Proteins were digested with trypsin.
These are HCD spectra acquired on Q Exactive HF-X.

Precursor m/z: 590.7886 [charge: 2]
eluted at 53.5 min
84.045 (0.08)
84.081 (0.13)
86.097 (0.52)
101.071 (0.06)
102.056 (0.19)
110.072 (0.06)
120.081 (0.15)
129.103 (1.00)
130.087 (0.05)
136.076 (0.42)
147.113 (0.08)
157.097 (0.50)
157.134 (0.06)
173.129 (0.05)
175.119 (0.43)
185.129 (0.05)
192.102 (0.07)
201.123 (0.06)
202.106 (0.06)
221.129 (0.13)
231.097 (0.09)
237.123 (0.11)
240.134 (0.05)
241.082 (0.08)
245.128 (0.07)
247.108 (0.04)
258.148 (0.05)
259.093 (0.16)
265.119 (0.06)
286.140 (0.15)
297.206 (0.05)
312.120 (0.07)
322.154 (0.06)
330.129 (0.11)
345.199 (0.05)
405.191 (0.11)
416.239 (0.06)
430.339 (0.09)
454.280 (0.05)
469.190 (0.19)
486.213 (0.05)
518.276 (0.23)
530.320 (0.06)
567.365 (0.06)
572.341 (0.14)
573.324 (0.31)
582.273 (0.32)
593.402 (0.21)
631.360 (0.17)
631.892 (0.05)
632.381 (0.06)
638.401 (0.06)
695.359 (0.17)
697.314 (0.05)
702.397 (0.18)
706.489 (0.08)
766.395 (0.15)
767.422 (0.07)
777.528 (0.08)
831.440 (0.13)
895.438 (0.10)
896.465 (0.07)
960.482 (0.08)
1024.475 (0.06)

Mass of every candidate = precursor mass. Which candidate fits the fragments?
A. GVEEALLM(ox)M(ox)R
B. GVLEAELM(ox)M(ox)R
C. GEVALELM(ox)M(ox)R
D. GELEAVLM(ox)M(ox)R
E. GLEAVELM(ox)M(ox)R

A

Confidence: 99%
Ions assigned:
ion	m/z
a2+	129.103
immonium L/I	86.097
b2+	157.097
y1+	175.119
y4+	582.273
y4-CH4SO+	518.276
y3+	469.190
immonium E	102.056
y6-CH4SO+	702.397
y5-CH4SO+	631.360
y5+	695.359
internal-EE	259.093
y6+	766.395
b3+	286.140
y7-CH4SO+	831.440
y3-CH4SO+	405.191
internal-EEA	330.129
y7+	895.438
internal-EE-CO	231.097
y8-CH4SO+	960.482
immonium E-H2O	84.045
internal-EE-H2O	241.082
internal-EEA-H2O	312.120
y2+	322.154
y8+	1024.475
internal-AL-CO	157.134
a3+	258.148
internal-AL	185.129